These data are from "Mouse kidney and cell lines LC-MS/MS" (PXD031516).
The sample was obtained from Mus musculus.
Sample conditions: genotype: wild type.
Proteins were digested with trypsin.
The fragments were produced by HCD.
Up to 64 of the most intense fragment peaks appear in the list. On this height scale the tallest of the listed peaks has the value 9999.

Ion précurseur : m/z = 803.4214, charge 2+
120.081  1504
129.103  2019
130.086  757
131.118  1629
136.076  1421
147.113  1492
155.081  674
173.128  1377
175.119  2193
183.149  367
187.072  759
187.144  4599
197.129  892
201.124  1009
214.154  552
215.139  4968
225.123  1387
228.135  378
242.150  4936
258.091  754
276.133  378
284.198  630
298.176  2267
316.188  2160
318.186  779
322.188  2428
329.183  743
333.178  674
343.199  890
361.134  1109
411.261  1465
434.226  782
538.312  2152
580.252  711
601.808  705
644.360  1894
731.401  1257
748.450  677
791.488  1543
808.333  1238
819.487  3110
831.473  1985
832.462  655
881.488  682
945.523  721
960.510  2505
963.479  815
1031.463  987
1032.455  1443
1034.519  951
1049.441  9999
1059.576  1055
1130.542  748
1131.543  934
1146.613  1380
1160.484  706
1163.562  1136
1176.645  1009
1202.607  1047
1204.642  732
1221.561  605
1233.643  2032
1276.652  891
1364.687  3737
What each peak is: y(1) at 175.119, a(2) at 214.154, b(2)-NH3 at 225.123, b(2) at 242.150, int. NTL at 329.183, y(7) at 831.473, y(8) at 960.510, y(9) at 1059.576, y(10) at 1146.613, y(11) at 1233.643, y(12) at 1364.687
ID: IQMSSVESQNTLLR
Assignment confidence: confident, 99%
PTMs: none
Formula: C66H116N20O24S
Calculated monoisotopic mass: 1604.8192 Da
Mass error: +5.6 ppm
Cleavages seen: 7 of 13
From protein: TATA element modulatory factor (Tmf1, B9EKI3)
Species: Mus musculus